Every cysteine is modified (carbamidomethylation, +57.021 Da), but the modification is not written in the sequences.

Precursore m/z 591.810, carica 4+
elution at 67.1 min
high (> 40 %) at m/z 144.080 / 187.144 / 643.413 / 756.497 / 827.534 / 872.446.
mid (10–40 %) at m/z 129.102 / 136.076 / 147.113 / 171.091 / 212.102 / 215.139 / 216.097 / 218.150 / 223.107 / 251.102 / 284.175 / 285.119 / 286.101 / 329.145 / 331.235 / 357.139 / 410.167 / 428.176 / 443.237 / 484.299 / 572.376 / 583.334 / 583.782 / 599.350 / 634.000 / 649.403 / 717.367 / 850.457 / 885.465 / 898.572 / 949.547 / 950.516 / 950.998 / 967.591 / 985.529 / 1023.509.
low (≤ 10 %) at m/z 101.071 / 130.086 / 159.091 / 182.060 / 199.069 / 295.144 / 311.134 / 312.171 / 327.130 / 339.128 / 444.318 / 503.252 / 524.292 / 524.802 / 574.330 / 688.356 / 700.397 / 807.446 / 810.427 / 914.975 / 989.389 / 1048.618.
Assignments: 649.403 y5; 949.547 y8 +GDK; 1048.618 y9 +V; 850.457 y15++; 914.975 y16++ +E; 634.000 y17+++ +A; 688.356 y18+++ +Y; 717.367 y19+++ +S; 215.139 b2 +TI; 1023.509 y18-NH3++; 187.144 a2; 101.071 immonium Q; 136.076 immonium Y
Sequence: TISYAESHDQALVGDKTIIFR [90%]
Modifications: none
Theoretical neutral mass: 2363.2121 Da
Matched intensity: 23%
Backbone bonds with an ion: 8 of 20
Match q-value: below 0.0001
Measured neutral mass: 2363.211 Da

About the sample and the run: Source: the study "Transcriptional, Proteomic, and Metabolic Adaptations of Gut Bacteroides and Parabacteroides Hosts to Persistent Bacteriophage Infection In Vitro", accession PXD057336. Protease used: trypsin. Instrument and fragmentation method: Orbitrap Exploris 480, HCD.